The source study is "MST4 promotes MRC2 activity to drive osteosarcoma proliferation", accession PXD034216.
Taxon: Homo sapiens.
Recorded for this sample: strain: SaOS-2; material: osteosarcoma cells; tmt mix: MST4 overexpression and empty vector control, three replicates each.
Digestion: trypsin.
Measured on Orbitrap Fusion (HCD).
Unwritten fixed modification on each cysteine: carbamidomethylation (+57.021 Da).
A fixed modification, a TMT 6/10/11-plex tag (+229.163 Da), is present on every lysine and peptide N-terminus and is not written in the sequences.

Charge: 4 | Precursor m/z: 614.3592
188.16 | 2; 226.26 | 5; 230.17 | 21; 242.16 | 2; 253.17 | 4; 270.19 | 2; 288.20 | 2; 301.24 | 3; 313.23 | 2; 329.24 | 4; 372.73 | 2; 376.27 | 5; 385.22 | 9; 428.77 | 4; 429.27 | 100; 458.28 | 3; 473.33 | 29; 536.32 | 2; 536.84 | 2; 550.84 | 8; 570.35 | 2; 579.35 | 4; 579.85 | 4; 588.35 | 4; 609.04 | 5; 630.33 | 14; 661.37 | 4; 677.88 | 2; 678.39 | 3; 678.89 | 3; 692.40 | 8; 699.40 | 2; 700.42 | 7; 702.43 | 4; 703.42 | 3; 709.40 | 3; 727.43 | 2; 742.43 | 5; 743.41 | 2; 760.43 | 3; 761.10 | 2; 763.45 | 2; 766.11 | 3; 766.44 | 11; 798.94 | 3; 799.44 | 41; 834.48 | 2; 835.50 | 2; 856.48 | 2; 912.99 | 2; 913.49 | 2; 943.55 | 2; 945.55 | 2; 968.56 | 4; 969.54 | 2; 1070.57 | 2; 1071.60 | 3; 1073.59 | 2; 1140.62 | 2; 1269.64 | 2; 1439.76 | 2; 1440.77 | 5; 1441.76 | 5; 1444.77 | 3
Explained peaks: 429.27 -> y5++; 799.44 -> b11++; 473.33 -> y2; 230.17 -> cleaved tag; 630.33 -> b4; 385.22 -> internal-DIR; 550.84 -> b6++; 692.40 -> b9++; 376.27 -> y1; 609.04 -> y12+++; 329.24 -> b1; 579.85 -> b7++ 13C; 588.35 -> y3; 579.35 -> b7++; 661.37 -> b14+++; 458.28 -> b2; 709.40 -> y15+++; 301.24 -> a1; 727.43 -> y4-NH3; 677.88 -> y10++; 270.19 -> internal-IR; 743.41 -> b5; 570.35 -> y3-H2O; 536.32 -> y7++; 372.73 -> y4++
Peptide call: VEGDLKGPEVDIRDPK [99%]
PTMs: only the fixed ones
Elemental formula: C100[13C]12H187N24[15N]3O33
Monoisotopic mass: 2453.4098 Da
Mass error: -0.9 ppm
Bonds covered: 12 of 15
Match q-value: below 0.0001
Protein: Neuroblast differentiation-associated protein AHNAK (AHNAK, Q09666)
Position in protein: 4618-4633
Organism: Homo sapiens
Observed mass: 2453.408 Da
Order not fixed by the main ion series: G3-D4, P8-E9, V10-D11